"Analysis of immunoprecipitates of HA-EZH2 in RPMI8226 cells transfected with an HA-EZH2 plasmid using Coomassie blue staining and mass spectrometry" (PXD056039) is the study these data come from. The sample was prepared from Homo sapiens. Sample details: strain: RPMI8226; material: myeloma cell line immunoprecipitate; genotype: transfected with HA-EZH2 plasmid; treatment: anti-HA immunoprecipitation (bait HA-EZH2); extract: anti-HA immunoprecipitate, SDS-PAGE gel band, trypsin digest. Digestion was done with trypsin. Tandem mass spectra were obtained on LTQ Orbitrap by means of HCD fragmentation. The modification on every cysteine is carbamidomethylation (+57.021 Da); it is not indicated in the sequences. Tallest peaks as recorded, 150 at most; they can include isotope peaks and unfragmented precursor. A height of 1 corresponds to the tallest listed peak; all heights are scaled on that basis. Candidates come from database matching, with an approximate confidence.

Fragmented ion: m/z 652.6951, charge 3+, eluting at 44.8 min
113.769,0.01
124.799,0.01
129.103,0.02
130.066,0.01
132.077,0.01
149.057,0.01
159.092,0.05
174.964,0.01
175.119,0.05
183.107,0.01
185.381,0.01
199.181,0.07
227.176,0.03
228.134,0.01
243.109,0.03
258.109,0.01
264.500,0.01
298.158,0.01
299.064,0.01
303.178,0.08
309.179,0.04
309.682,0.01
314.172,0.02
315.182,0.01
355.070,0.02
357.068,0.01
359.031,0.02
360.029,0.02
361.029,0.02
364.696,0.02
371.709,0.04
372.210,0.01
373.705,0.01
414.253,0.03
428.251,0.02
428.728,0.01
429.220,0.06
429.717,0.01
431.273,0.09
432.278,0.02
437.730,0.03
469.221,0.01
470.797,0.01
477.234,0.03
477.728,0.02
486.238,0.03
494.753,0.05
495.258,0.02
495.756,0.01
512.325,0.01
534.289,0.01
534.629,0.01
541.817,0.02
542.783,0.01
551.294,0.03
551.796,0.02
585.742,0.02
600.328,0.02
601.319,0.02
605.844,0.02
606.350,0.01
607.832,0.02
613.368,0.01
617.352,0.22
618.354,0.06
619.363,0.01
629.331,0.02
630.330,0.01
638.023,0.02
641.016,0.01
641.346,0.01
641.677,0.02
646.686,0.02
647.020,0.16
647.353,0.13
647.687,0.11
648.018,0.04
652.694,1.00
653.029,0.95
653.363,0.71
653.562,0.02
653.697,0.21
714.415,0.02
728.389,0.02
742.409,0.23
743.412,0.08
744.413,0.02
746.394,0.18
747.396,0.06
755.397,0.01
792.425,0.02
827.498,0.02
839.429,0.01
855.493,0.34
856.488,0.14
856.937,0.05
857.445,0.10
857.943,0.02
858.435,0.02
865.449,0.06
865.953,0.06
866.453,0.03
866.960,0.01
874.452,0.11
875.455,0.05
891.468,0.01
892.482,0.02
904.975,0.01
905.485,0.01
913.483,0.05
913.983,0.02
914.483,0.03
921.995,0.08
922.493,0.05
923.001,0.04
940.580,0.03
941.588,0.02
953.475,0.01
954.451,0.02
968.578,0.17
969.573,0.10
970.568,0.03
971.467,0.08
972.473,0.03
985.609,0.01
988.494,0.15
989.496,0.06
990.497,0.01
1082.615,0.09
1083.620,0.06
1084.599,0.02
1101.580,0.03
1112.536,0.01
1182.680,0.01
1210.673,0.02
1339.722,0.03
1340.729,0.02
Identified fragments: 175.12 is y1 | 303.18 is y2 | 431.27 is y3 | 617.35 is y4 | 309.18 is y4^2 | 746.39 is y5 | 373.71 is y5^2 | 874.45 is y6 | 437.73 is y6^2 | 988.49 is y7 | 494.75 is y7^2 | 1101.58 is y8 | 551.29 is y8^2 | 607.83 is y9^2 | 534.29 is y12^3 | 865.45 is y13^2 | 922.00 is y14^2 | 227.18 is b2 | 512.33 is b4 | 613.37 is b5 | 742.41 is b6 | 371.71 is b6^2 | 855.49 is b7 | 428.25 is b7^2 | 968.58 is b8 | 1082.62 is b9 | 541.82 is b9^2 | 1210.67 is b10 | 605.84 is b10^2 | 1339.72 is b11 | 600.33 is y4-NH3 | 728.39 is y5-H2O | 364.70 is y5-H2O^2 | 428.73 is y6-H2O^2 | 429.22 is y6-NH3^2 | 971.47 is y7-NH3 | 486.24 is y7-NH3^2 | 542.78 is y8-NH3^2 | 792.43 is y12-NH3^2 | 856.94 is y13-NH3^2 | 913.48 is y14-NH3^2 | 199.18 is a2 | 714.42 is a6 | 827.50 is a7 | 940.58 is a8 | 1182.68 is a10 | 646.69 is parent-H2O^3 | 647.02 is parent-NH3^3 | 652.69 is parent^3 | 228.13 is internal-LN | 243.11 is internal-NQ | 258.11 is internal-QE | 315.18 is internal-WK | 159.09 is imm. W | 309.68 is y4^2 13C | 372.21 is b6^2 13C | 432.28 is y3 13C | 495.26 is y7^2 13C | 495.76 is y7^2 13C2 | 534.63 is y12^3 13C | 551.80 is y8^2 13C | 606.35 is b10^2 13C | 618.35 is y4 13C | 619.36 is y4 13C2 | 647.35 is parent-NH3^3 13C | 647.69 is parent-NH3^3 13C2 | 648.02 is parent-NH3^3 13C3 | 653.03 is parent^3 13C | 653.36 is parent^3 13C2 | 653.70 is parent^3 13C3 | 743.41 is b6 13C | 744.41 is b6 13C2 | 747.40 is y5 13C | 857.45 is y13-NH3^2 13C | 857.94 is y13-NH3^2 13C2 | 865.95 is y13^2 13C | 866.45 is y13^2 13C2 | 866.96 is y13^2 13C3 | 875.46 is y6 13C | 913.98 is y14-NH3^2 13C | 914.48 is y14-NH3^2 13C2 | 922.49 is y14^2 13C | 923.00 is y14^2 13C2 | 941.59 is a8 13C | 969.57 is b8 13C | 972.47 is y7-NH3 13C | 989.50 is y7 13C | 990.50 is y7 13C2 | 1083.62 is b9 13C | 1340.73 is b11 13C
Possible peptides:
1. ILERTEILNQEWKQR, probability 0.99
Mods: none
Chemical formula: C86H142N26O26
Theoretical neutral mass: 1955.0589 Da
Precursor mass error: +2.4 ppm
Residues whose order the peaks leave open: none